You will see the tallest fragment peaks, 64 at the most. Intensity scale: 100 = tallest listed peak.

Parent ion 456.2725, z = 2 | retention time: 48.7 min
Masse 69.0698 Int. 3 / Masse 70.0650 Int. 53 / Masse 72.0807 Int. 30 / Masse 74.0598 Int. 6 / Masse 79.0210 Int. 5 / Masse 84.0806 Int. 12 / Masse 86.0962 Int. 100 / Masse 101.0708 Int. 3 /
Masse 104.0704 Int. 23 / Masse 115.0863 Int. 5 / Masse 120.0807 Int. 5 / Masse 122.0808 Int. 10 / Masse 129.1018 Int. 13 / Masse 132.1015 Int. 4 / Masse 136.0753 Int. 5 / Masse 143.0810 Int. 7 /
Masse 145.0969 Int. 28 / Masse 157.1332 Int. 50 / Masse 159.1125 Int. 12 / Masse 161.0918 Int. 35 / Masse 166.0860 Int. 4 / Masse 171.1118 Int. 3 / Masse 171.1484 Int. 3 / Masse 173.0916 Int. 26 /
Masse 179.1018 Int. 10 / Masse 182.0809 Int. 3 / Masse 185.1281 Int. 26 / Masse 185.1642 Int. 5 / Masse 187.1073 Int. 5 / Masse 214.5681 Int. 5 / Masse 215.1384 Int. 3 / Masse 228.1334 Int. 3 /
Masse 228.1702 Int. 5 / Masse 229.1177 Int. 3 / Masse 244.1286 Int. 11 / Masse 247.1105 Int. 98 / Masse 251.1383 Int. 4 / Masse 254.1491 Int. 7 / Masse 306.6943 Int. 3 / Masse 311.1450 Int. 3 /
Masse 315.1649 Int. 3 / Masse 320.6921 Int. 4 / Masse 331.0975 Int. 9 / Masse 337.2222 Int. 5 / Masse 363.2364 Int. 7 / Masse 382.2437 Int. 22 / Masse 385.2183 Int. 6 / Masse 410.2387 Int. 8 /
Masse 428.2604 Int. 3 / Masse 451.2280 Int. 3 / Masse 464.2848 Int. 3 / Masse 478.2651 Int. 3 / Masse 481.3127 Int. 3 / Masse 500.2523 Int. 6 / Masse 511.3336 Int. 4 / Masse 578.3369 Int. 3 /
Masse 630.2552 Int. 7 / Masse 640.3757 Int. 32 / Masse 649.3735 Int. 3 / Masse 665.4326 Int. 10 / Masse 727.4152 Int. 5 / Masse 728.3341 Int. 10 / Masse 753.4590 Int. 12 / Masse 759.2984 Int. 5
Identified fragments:
247.1105 y_2 +PM
500.2523 y_5 +PGV
727.4152 y_7 +VK
185.1281 b_2 +AI
665.4326 b_7
157.1332 a_2
228.1702 internal VK
254.1491 internal PGV
382.2437 internal VKPG
70.0650 immonium P
72.0807 immonium V
84.0806 immonium K-NH3
86.0962 immonium L/I
Putative peptide: AIVKPGVPM
Assignment confidence: likely
Competing matches: none in contention
Neutral mass: 910.530 Da

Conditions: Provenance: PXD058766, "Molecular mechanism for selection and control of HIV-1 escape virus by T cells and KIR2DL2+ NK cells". The study's record names Homo sapiens and Human immunodeficiency virus 1. The sample: strain: CD4.221-C*12:02; material: B lymphoblastoid cells; treatment: HIV-1 NL4-3 infection; genotype: virus wild type; time: 3 days post infection; extract: HLA class I peptides (W6/32 immunoprecipitation); fraction: even fraction pool. The analysis was done without digesting the sample with a protease. Measurements were performed with Q Exactive HF as the instrument.